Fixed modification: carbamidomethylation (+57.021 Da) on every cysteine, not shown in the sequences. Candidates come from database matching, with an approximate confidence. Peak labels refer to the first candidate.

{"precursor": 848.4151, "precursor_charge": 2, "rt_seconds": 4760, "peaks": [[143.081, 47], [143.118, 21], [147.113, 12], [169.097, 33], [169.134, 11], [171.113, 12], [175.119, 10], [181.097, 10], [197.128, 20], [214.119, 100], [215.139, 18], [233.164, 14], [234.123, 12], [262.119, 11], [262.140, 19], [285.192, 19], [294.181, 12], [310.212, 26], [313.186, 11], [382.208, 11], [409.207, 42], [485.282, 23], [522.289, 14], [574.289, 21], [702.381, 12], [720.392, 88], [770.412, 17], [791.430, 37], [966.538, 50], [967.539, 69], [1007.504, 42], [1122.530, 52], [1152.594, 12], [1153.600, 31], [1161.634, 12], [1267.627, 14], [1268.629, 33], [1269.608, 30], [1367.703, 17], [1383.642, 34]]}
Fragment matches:
y1+ +K: 147.113
y2+ +D: 262.140
y3+ +F: 409.207
y4+ +I: 522.289
y6+ +PT: 720.392
y7+ +A: 791.430
y9+ +SE: 1007.504
y10+ +D: 1122.530
y11+ +F: 1269.608
y12+ +N: 1383.642
b2+ +AA: 143.081
b3+ +A: 214.119
b4+ +V: 313.186
y6-H2O+: 702.381
a4+: 285.192
internal-AV-CO: 143.118
internal-AP: 169.097
internal-AV: 171.113
internal-TI-H2O: 197.128
internal-TI: 215.139
internal-NF-CO: 234.123
internal-NF: 262.119
internal-PTIFD: 574.289
Assignment: AAAVNFDSEAPTIFDK
Estimated confidence: 99%
Molecular formula: C76H114N18O26; Error: +0.3 ppm; Intensity explained: 66%; Cleavages seen: 12 of 15; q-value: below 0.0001; Neutral mass: 1694.816 Da

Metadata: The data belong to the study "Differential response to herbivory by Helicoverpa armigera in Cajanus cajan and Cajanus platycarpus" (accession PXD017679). Biological source: Cajanus cajan. The sample was digested using trypsin. The instrument used was Q Exactive HF.